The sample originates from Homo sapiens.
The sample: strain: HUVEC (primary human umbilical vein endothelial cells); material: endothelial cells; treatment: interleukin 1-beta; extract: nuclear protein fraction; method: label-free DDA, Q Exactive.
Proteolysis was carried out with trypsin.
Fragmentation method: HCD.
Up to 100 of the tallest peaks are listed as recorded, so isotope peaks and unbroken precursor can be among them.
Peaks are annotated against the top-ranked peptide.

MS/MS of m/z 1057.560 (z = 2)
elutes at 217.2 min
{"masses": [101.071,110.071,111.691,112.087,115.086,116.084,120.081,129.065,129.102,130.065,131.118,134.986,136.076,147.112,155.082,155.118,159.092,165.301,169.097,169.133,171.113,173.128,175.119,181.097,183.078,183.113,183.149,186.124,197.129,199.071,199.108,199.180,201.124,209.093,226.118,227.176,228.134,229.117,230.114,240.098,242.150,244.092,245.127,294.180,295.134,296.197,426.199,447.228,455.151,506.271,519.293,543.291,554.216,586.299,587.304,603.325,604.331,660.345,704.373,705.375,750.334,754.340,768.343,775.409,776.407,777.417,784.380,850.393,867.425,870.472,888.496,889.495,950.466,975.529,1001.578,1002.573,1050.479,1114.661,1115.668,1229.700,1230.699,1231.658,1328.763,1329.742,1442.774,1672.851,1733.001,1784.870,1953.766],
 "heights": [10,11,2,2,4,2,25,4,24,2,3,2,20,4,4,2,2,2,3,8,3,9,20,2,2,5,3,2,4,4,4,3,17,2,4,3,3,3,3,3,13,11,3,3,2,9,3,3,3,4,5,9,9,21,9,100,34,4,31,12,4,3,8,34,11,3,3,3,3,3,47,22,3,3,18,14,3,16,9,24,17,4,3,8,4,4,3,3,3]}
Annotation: 175.12 y1 | 506.27 y4 | 603.33 y5 | 704.37 y6 | 775.41 y7 | 888.50 y8 | 1001.58 y9 | 1114.66 y10 | 1229.70 y11 | 1328.76 y12 | 1672.85 y15 | 201.12 b2 | 245.13 y2-NH3 | 586.30 y5-NH3 | 183.11 b2-H2O | 296.20 b3-H2O | 867.43 b8-H2O | 173.13 a2 | 171.11 int(TP-CO) | 181.10 int(TP-H2O) | 199.11 int(TP) | 199.18 int(LI-CO) | 227.18 int(LI) | 229.12 int(DL) | 242.15 int(IQ) | 244.09 int(QD) | 101.07 Q immonium | 112.09 R-NH3 immonium | 120.08 F immonium | 587.30 y5-NH3 M+1 | 604.33 y5 M+1 | 705.38 y6 M+1 | 776.41 y7 M+1 | 777.42 y7 M+2 | 889.50 y8 M+1 | 1002.57 y9 M+1 | 1115.67 y10 M+1 | 1230.70 y11 M+1
Best candidate: LSIQDN(deam)NVDLILATPPFSR
Probability correct: 55%
Could also be: LSIQDNN(deam)VDLILATPPFSR (40%)
The site of the modification is ambiguous.